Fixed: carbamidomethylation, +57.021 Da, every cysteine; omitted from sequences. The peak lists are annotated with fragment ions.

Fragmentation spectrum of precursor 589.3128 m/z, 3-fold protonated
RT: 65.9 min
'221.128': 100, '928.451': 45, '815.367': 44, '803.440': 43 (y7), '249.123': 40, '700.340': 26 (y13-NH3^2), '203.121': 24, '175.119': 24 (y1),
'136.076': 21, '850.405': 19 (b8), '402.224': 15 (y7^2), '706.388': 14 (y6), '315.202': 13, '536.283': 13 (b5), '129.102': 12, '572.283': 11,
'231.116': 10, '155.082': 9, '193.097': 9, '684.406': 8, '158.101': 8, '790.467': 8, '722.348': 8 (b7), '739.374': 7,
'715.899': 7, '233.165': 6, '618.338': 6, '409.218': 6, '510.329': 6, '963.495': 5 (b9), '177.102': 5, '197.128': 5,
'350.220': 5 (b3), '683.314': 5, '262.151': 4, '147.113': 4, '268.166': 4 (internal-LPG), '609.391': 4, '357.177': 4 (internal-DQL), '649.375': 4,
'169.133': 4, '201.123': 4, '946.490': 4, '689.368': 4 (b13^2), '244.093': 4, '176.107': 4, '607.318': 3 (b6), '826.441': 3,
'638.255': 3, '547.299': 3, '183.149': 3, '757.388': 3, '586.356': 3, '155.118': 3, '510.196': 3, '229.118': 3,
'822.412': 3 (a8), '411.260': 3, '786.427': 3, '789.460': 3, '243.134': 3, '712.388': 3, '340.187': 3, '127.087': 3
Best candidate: LVHGEADQLPGLFVDR (99%)
Precursor mass error: +0.4 ppm
Cleavages seen: 9 of 15
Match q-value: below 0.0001
Protein: RlmI-like PUA domain-containing protein (MXAN_1988, Q1DAV0)
Residues: 111-126
Taxon: Myxococcus xanthus
Precursor neutral mass: 1764.917 Da
Order not shown by the fragments: L1-H3, G4-E5, G11-F13, V14-D15

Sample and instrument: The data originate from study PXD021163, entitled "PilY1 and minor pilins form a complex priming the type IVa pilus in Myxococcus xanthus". The sample analysed here came from Myxococcus xanthus DK 1622. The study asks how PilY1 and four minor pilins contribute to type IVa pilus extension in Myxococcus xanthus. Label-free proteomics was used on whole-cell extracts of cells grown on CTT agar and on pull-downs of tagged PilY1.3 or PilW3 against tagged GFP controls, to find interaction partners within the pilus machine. Sample details: strain: DK1622 derivative. Protein digestion was performed with trypsin. The mass spectrometer used for acquisition was Q Exactive.